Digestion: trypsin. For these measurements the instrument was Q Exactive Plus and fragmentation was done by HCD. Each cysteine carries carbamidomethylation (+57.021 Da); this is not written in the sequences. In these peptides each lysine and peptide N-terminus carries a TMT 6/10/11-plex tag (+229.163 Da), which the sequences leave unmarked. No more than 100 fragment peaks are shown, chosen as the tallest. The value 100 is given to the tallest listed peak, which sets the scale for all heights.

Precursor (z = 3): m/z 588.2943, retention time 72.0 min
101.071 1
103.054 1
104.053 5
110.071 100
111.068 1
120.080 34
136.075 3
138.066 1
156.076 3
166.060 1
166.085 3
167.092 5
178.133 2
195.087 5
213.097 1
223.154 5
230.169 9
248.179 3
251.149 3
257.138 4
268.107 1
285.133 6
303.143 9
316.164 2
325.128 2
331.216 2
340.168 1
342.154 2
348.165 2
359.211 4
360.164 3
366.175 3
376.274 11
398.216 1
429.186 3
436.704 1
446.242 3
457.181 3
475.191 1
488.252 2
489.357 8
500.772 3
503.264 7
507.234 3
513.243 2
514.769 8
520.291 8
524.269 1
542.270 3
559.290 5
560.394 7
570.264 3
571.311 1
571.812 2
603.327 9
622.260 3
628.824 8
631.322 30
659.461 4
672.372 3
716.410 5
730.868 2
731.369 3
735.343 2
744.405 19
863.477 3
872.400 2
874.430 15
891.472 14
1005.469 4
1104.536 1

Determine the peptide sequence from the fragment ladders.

A neutral mass of 1761.861 Da follows from the precursor at m/z 588.2943 with charge 3+.

y ladder, read from the C-terminal end, beginning with water plus a proton (19.018):
y1 166.085: +147.067 = F
y2 303.143: +137.058 = H
y3 360.164: +57.021 = G
y4 507.234: +147.070 = F
y5 622.260: +115.026 = D
y6 735.343: +113.083 = L/I
y7 872.400: +137.057 = H
Spacing between the final y ion and MH+: 890.47 = unidentified residues

b-ion series, N-terminus onward, starting at 1.007 (a proton):
b1 359.211: +358.204 = E with the terminal +229.16
b2 446.242: +87.031 = S
b3 503.264: +57.022 = G
b4 631.322: +128.058 = Q
b5 744.405: +113.083 = L/I
b6 891.472: +147.067 = F

Sequence matched: ESGQLFHIDFGHF (theoretical mass 1761.868 Da). The ladders do not distinguish L from I.

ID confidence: very strong
Fragment ions: immonium Q 101.071, immonium H 110.071, immonium F 120.080, y1 166.085, internal-GH-CO 167.092, internal-GH 195.087, internal-HI-CO 223.154, intact tag 230.169, internal-HI 251.149, y2-H2O 285.133, y2 303.143, a1 331.216, y3-H2O 342.154, b1 359.211, y3 360.164, internal-HID 366.175, internal-LFH 398.216, y7^2 436.704, b2 446.242, internal-DFGH 457.181, b3 503.264, y4 507.234, internal-FHID 513.243, b7^2 514.769, b8^2 571.311, b8^2 isotope 571.812, a4 603.327, y5 622.260, b9^2 628.824, b4 631.322, a5 716.410, b11^2 730.868, b11^2 isotope 731.369, y6 735.343, b5 744.405, a6 863.477, y7 872.400, b6 891.472